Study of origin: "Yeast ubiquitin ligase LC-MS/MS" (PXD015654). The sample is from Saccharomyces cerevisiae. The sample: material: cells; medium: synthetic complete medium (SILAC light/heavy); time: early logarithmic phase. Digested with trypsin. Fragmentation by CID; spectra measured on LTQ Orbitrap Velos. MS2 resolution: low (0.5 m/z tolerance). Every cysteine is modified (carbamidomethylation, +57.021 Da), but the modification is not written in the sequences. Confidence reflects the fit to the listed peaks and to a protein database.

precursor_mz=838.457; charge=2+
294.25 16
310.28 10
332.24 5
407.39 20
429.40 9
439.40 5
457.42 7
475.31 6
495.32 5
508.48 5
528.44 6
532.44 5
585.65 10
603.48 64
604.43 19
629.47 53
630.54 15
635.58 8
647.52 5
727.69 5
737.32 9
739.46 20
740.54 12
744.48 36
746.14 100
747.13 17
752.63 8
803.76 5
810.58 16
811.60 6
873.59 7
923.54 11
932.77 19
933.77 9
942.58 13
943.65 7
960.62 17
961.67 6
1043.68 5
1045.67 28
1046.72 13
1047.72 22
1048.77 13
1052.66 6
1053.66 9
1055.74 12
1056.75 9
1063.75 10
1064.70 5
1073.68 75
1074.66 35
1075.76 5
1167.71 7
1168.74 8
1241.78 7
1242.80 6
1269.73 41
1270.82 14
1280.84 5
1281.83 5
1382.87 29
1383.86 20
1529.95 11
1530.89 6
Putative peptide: RLPFDDESIPVLFK
Assignment confidence: almost certain
Runners-up: nothing close
Elemental formula: C79H122N18O22 | Intensity explained: 61% | Cleavages seen: 8 of 13 | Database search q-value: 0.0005 | Protein match: Carbon catabolite-derepressing protein kinase (SNF1, P06782) | Protein positions: 249-262 | Organism: Saccharomyces cerevisiae | Neutral mass: 1674.899 Da | Order taken from the database: R1-D5, P10-V11
Peak identities:
294.25 16 y(2)+
310.28 10 unknown
332.24 5 unknown
407.39 20 y(3)+
429.40 9 unknown
439.40 5 unknown
457.42 7 unknown
475.31 6 unknown
495.32 5 unknown
508.48 5 unknown
528.44 6 unknown
532.44 5 unknown
585.65 10 unknown
603.48 64 y(5)+
604.43 19 y(5)+ isotope
629.47 53 b(5)+
630.54 15 b(5)+ isotope
635.58 8 b(11)++
647.52 5 unknown
727.69 5 unknown
737.32 9 unknown
739.46 20 unknown
740.54 12 unknown
744.48 36 b(6)+
746.14 100 unknown
747.13 17 unknown
752.63 8 unknown
803.76 5 y(7)+
810.58 16 unknown
811.60 6 unknown
873.59 7 b(7)+
923.54 11 unknown
932.77 19 y(8)+
933.77 9 y(8)+ isotope
942.58 13 b(8)-H2O+
943.65 7 unknown
960.62 17 b(8)+
961.67 6 b(8)+ isotope
1043.68 5 unknown
1045.67 28 a(9)+
1046.72 13 unknown
1047.72 22 y(9)+
1048.77 13 y(9)+ isotope
1052.66 6 unknown
1053.66 9 unknown
1055.74 12 unknown
1056.75 9 unknown
1063.75 10 unknown
1064.70 5 unknown
1073.68 75 b(9)+
1074.66 35 b(9)+ isotope
1075.76 5 unknown
1167.71 7 unknown
1168.74 8 unknown
1241.78 7 a(11)+
1242.80 6 unknown
1269.73 41 b(11)+
1270.82 14 b(11)+ isotope
1280.84 5 unknown
1281.83 5 unknown
1382.87 29 b(12)+
1383.86 20 b(12)+ isotope
1529.95 11 b(13)+
1530.89 6 b(13)+ isotope